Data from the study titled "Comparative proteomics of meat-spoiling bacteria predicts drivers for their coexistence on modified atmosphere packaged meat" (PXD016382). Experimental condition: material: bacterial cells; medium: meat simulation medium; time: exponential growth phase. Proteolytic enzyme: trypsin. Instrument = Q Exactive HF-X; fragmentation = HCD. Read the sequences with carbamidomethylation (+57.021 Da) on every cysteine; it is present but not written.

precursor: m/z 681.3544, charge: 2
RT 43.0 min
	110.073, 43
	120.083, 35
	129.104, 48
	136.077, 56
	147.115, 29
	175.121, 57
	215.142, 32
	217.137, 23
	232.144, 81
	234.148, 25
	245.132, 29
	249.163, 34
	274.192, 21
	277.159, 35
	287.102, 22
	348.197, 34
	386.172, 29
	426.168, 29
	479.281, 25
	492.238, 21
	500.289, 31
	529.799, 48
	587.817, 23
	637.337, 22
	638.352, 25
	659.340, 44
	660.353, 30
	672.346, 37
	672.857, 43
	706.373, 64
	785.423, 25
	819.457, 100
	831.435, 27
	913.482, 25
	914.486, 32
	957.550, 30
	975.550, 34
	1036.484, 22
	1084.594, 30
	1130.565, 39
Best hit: TSDRLEWIEGR
Match confidence: 90%
Monoisotopic mass: 1360.6735 Da | Mass error: +15.2 ppm | Matched intensity: 20% | Bond coverage: 4 of 10 | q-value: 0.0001 | Protein match: UDP-N-acetylmuramoyl-tripeptide--D-alanyl-D-alanine ligase (murF, A0A291C1D6) | Protein positions: 313-323 | Organism: Brochothrix thermosphacta
Fragment annotation:
232.144,y2
175.121,y1
529.799,y8(2+)
1130.565,b9
672.346,p-H2O(2+)
660.353,y5